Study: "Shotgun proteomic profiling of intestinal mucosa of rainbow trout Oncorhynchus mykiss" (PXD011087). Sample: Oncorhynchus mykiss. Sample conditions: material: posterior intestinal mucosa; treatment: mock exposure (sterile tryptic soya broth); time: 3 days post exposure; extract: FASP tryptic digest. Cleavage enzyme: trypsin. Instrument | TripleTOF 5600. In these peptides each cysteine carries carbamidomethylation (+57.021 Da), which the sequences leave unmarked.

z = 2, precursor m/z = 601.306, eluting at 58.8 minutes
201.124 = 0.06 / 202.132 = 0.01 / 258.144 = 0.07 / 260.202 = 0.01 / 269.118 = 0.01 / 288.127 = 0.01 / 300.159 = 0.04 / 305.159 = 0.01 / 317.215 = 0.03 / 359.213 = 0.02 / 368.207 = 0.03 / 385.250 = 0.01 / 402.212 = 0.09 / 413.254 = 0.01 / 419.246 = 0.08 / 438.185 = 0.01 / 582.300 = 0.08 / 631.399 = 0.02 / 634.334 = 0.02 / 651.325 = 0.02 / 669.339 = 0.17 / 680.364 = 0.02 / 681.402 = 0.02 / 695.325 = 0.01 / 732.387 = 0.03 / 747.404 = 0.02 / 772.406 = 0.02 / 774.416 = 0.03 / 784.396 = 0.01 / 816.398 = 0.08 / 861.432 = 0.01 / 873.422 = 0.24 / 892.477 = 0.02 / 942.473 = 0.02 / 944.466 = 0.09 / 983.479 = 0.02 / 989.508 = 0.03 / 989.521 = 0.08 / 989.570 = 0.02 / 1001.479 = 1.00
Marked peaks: 419.246 (y3 +PFR); 582.300 (y4 +Y); 669.339 (y5 +S); 816.398 (y6 +F); 873.422 (y7 +G); 944.466 (y8 +A); 1001.479 (y9 +G); 201.124 (b2 +TV); 258.144 (b3 +G); 305.159 (y2-NH3); 402.212 (y3-NH3); 651.325 (y5-H2O); 983.479 (y9-H2O)
Top candidate: TVGAGFSYPFR (prob. 0.99)
Modifications: none
Calculated monoisotopic mass: 1200.5928 Da
Share of listed intensity explained: 77%
Backbone bonds with an ion: 7 of 10
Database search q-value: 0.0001
Source protein: Synaptophysin-like 2a (sypl2a, A0A060VZD6)
Position in protein: 60-70
Taxon: Oncorhynchus mykiss
Observed mass: 1200.597 Da
Order not fixed by the main ion series: T1-V2, P9-R11